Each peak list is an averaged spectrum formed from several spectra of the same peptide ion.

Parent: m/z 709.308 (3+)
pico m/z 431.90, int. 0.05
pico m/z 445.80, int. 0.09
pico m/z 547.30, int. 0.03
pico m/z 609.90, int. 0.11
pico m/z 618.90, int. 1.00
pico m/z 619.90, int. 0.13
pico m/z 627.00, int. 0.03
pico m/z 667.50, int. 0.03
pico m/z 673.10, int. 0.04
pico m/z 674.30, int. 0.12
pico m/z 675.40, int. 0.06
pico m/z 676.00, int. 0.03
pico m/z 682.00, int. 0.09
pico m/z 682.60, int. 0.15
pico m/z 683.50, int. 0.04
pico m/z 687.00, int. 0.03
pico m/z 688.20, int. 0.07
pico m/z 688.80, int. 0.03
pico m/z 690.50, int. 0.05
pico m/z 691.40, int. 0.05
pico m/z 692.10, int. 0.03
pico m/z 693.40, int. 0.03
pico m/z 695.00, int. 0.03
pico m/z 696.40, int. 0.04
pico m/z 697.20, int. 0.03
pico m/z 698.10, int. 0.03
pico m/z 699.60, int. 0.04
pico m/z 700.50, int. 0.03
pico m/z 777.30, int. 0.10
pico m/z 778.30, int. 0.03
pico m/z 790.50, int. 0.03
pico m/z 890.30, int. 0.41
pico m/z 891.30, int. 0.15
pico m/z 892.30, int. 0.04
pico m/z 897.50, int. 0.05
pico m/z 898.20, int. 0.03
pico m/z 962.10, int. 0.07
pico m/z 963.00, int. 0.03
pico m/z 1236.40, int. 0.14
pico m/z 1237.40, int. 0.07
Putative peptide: M[Oxidation]EKDEQIPDGM[Oxidation]C[Carbamidomethyl]IDVEGK
Estimated confidence: 0.90
PTMs: oxidation on M1, oxidation on M11 and carbamidomethylation on C12
Explained intensity: 63%
Cleavages seen: 5 of 17
Organism: Rattus norvegicus
Interpreted peaks: 547.30 y5 | 1236.40 y11 | 618.90 y11(2+) | 777.30 b6 | 890.30 b7 | 445.80 b7(2+) | 790.50 b13(2+) | 897.50 b15(2+) | 962.10 b16(2+) | 609.90 y11-18(2+) | 778.30 b6 isotope | 891.30 b7 isotope | 1237.40 y11 isotope

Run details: Material from Rattus norvegicus was analysed. For these spectra the fragmentation method was CID. Expect fragment mass errors of up to 0.5 m/z.